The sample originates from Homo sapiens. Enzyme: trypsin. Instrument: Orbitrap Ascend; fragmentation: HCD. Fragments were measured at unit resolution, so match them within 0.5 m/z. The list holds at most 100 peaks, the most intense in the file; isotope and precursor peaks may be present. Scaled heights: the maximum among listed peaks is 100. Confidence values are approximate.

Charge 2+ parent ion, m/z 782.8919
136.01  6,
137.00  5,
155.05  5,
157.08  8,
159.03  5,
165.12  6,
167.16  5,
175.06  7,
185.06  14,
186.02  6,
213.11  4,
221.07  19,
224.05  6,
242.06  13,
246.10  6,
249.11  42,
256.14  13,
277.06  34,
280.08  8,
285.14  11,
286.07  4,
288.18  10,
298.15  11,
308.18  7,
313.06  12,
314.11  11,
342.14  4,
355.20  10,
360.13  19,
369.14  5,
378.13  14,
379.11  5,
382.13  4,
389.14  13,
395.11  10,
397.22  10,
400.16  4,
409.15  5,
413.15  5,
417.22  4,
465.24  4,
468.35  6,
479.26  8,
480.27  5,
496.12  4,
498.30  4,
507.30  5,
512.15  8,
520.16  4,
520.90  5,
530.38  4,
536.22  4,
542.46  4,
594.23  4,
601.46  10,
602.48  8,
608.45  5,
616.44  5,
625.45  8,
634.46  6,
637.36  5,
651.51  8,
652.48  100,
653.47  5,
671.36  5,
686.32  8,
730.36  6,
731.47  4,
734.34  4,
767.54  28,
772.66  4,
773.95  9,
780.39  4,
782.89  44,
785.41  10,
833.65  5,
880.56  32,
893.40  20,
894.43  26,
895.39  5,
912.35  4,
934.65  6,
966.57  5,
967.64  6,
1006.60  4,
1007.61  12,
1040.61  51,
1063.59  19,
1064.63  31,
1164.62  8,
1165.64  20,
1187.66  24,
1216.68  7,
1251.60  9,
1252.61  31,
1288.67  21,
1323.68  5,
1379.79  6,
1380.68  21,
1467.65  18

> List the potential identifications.
1. FETFC[Carbamidomethyl]LDPSLVTK[Label:13C(6)15N(2)]: very high, 99%

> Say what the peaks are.
m/z 155.05: y1
m/z 256.14: y2
m/z 355.20: y3
m/z 468.35: y4
m/z 652.48: y6
m/z 767.54: y7
m/z 880.56: y8
m/z 1040.61: y9
m/z 520.90: y9^2
m/z 1187.66: y10
m/z 1288.67: y11
m/z 277.06: b2
m/z 378.13: b3
m/z 634.46: y6-H2O
m/z 360.13: b3-H2O
m/z 507.30: b4-H2O
m/z 780.39: b6-H2O
m/z 249.11: a2
m/z 773.95: parent-H2O^2
m/z 653.47: y6 M+1

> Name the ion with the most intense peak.
The identity of the m/z 652.48 peak is y6: the last 6 residues (PSLVTK), charge 1+.